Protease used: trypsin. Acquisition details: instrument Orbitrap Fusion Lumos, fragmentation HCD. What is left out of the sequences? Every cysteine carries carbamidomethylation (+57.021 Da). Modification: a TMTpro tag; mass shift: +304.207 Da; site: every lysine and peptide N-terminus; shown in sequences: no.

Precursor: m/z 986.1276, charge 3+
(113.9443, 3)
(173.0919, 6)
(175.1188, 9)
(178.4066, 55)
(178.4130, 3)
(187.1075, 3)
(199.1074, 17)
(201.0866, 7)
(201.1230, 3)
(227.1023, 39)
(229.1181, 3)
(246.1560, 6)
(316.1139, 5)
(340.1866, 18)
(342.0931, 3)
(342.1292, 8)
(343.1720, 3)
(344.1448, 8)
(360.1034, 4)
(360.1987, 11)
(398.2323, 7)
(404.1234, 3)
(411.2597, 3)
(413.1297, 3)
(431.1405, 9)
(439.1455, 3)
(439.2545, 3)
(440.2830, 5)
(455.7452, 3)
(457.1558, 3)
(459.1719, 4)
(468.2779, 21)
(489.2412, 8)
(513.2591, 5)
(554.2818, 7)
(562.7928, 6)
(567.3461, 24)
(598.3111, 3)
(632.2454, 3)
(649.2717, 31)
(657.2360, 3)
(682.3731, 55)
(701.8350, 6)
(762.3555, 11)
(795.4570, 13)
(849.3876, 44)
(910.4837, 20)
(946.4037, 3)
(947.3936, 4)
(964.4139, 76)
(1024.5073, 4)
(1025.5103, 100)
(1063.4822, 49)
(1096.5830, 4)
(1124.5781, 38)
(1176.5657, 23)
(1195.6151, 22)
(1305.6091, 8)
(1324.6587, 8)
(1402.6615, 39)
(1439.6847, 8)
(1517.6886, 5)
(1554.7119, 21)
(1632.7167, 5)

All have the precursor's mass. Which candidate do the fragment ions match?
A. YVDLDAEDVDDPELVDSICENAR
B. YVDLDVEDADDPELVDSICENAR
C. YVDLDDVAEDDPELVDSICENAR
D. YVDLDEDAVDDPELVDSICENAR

YVDLDDVAEDDPELVDSICENAR, labeled C. Per candidate, the matched b and y ions number 23 for A, 23 for B, 26 for C and 23 for D.

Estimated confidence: 0.99
Identified fragments: y1 175.1188, y2 246.1560, y3 360.1987, y4 489.2412, y5 649.2717, y6 762.3555, y7 849.3876, y8 964.4139, y9 1063.4822, y10 1176.5657, y11 1305.6091, y12 1402.6615, y12^2 701.8350, y13 1517.6886, y14 1632.7167, b1 468.2779, b2 567.3461, b3 682.3731, b4 795.4570, b5 910.4837, b6 1025.5103, b7 1124.5781, b8 1195.6151, b9 1324.6587, b10 1439.6847, b11 1554.7119, y3-NH3 343.1720, y5-NH3 632.2454, y8-H2O 946.4037, y8-NH3 947.3936, a1 440.2830, a7 1096.5830, internal-AE-CO 173.0919, internal-PE-CO 199.1074, internal-AE 201.0866, internal-SI 201.1230, internal-PE 227.1023, internal-DL 229.1181, internal-AED 316.1139, internal-PEL 340.1866, internal-EDD-H2O 342.0931, internal-DPE 342.1292, internal-DLD 344.1448, internal-EDD 360.1034, internal-CEN 404.1234, internal-AEDD 431.1405, internal-PELV 439.2545, internal-EDDP 457.1558, internal-DLDD 459.1719, internal-PELVD 554.2818